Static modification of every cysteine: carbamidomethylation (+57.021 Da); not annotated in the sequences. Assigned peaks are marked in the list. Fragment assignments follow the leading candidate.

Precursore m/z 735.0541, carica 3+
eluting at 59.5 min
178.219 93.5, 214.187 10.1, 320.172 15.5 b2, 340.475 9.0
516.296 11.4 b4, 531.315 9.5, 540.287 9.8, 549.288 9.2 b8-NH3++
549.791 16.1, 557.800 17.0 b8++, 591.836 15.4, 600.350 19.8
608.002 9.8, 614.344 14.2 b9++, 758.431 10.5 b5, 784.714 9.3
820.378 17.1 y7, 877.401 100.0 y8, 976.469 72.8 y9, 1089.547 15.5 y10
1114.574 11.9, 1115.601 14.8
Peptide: YRPVK(gg)LNEIVGNEDTVSR (confidence 0.90)
Mods: a diglycine remnant of ubiquitin on K5
Elemental formula: C94H155N29O32
Precursor mass error: +0.5 ppm
Share of listed intensity explained: 55%
Protein: Replication factor C subunit 2 (RFC2, P35250)
Residues whose order the peaks leave open: Y1-R2, P3-V4, L6-E8, N12-R18

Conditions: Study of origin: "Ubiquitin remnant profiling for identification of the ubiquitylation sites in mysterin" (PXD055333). Sample from Homo sapiens. The study maps ubiquitylation sites in the ubiquitin ligase mysterin by ubiquitin remnant (K-ε-GG) profiling. HEK293T cells transiently expressed FLAG-tagged wild-type mysterin or its RING finger, RZ finger, ATPase, or combined mutants, or an empty mock control, each in duplicate. Digest: trypsin. The peptide ions were fragmented by HCD; the mass spectrometer was Orbitrap Fusion Lumos.